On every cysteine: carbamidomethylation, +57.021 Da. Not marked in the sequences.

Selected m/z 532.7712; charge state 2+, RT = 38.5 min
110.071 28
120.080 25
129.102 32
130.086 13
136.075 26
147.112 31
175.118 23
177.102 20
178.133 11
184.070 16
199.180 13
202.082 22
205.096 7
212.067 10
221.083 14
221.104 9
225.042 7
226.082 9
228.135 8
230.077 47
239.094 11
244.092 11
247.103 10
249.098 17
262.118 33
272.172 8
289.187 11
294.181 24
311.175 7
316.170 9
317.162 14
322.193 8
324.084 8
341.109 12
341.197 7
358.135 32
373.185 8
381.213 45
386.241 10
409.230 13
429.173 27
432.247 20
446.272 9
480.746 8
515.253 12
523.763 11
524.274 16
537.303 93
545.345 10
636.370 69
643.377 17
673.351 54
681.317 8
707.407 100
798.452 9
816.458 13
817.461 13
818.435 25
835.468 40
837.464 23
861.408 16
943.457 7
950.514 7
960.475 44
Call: NDQAVGVSFK
Estimated probability: 99%
Modifications: none | Molecular formula: C46H73N13O16 | Explained intensity: 53% | Bonds covered: 7 of 9 | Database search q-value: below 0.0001 | Measured neutral mass: 1063.528 Da | Order not fixed by the main ion series: N1-D2, G6-V7
Annotated peaks:
y1	147.112
y2	294.181
y3	381.213
y5	537.303
y6	636.370
y7	707.407
y8	835.468
b2	230.077
b3	358.135
b4	429.173
y1-H2O	129.102
y1-NH3	130.086
y8-H2O	817.461
y8-NH3	818.435
y8-H2O²⁺	409.230
b2-H2O	212.067
b3-NH3	341.109
a2	202.082
prec-H2O²⁺	523.763
internal-AVG	228.135
internal-DQ	244.092
imm. F	120.080

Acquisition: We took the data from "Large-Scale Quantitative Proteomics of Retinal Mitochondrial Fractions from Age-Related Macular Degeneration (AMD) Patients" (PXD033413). Sampled organism(s): Homo sapiens. The sample: material: retinal pigment epithelium, organelle-enriched fraction; clinical group: no AMD (Minnesota Grading System stage 1). The enzyme used for digestion was trypsin. Spectra were acquired on Orbitrap Fusion Lumos.